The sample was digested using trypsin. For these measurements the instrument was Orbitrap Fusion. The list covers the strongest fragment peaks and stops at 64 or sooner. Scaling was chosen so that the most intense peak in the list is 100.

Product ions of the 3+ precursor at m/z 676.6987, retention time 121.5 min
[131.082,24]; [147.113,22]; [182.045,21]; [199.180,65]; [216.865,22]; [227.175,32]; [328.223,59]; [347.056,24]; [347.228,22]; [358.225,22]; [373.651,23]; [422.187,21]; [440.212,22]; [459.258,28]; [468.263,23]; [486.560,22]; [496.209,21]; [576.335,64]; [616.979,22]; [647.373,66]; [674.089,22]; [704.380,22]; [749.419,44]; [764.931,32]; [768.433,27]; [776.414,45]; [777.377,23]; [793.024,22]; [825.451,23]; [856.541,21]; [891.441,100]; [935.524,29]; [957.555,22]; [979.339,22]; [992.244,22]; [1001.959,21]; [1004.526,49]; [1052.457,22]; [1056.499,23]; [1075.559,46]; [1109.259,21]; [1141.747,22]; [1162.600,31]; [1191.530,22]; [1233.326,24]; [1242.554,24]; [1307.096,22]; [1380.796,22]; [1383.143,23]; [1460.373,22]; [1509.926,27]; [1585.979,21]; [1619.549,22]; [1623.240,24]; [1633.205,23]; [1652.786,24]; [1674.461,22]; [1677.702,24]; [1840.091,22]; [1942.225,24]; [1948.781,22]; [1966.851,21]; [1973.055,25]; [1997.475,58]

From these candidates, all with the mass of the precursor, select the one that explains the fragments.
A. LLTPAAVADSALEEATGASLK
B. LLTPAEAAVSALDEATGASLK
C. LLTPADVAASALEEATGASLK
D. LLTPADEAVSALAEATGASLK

Candidate B.

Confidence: 99%
Fragment ions:
891.441 → y9
647.373 → y7
199.180 → a2
576.335 → y6
328.223 → b3
1004.526 → y10
1075.559 → y11
776.414 → y8
749.419 → b8-H2O
227.175 → b2
1162.600 → y12
935.524 → b10-H2O
147.113 → y1
440.212 → internal-PAEAA
347.228 → y3